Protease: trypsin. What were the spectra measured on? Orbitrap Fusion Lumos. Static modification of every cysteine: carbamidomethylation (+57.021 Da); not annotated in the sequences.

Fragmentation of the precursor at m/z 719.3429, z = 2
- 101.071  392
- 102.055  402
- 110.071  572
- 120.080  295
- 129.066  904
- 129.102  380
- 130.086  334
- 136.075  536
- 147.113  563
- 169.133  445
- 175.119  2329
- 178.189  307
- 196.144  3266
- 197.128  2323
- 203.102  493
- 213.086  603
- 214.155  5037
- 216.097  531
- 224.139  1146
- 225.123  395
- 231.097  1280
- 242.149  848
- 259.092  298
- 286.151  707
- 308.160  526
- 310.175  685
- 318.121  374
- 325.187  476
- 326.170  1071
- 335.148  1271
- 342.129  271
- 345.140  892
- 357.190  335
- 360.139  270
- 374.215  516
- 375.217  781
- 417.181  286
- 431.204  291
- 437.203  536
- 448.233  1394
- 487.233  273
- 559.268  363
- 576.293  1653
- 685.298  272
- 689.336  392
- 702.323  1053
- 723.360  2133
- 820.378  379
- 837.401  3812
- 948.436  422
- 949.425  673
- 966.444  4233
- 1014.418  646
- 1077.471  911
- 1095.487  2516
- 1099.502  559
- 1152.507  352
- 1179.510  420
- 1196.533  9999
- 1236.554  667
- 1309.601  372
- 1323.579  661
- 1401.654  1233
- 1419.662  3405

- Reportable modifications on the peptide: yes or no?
  No modification to report.

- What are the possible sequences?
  {"QITEENFQLCR": 0.99}

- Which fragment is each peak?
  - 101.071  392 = a1
- 102.055  402 = immonium E
- 110.071  572 = ?
- 120.080  295 = immonium F
- 129.066  904 = ?
- 129.102  380 = ?
- 130.086  334 = ?
- 136.075  536 = ?
- 147.113  563 = ?
- 169.133  445 = ?
- 175.119  2329 = y1
- 178.189  307 = ?
- 196.144  3266 = ?
- 197.128  2323 = ?
- 203.102  493 = int. TE-CO
- 213.086  603 = int. TE-H2O
- 214.155  5037 = a2
- 216.097  531 = ?
- 224.139  1146 = b2-H2O
- 225.123  395 = b2-NH3
- 231.097  1280 = int. TE
- 242.149  848 = b2
- 259.092  298 = int. EE
- 286.151  707 = ?
- 308.160  526 = ?
- 310.175  685 = ?
- 318.121  374 = y2-NH3
- 325.187  476 = b3-H2O
- 326.170  1071 = b3-NH3
- 335.148  1271 = y2
- 342.129  271 = int. TEE-H2O
- 345.140  892 = ?
- 357.190  335 = ?
- 360.139  270 = int. TEE
- 374.215  516 = ?
- 375.217  781 = ?
- 417.181  286 = ?
- 431.204  291 = y3-NH3
- 437.203  536 = ?
- 448.233  1394 = y3
- 487.233  273 = ?
- 559.268  363 = y4-NH3
- 576.293  1653 = y4
- 685.298  272 = ?
- 689.336  392 = ?
- 702.323  1053 = ?
- 723.360  2133 = y5
- 820.378  379 = y6-NH3
- 837.401  3812 = y6
- 948.436  422 = y7-H2O
- 949.425  673 = y7-NH3
- 966.444  4233 = y7
- 1014.418  646 = ?
- 1077.471  911 = y8-H2O
- 1095.487  2516 = y8
- 1099.502  559 = ?
- 1152.507  352 = ?
- 1179.510  420 = y9-NH3
- 1196.533  9999 = y9
- 1236.554  667 = ?
- 1309.601  372 = ?
- 1323.579  661 = ?
- 1401.654  1233 = ?
- 1419.662  3405 = ?

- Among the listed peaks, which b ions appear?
  b2.

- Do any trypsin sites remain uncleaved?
  No missed cleavages.

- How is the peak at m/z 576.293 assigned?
  Ion y4 is the peak at m/z 576.293: the last 4 residues (QLCR), charge 1+.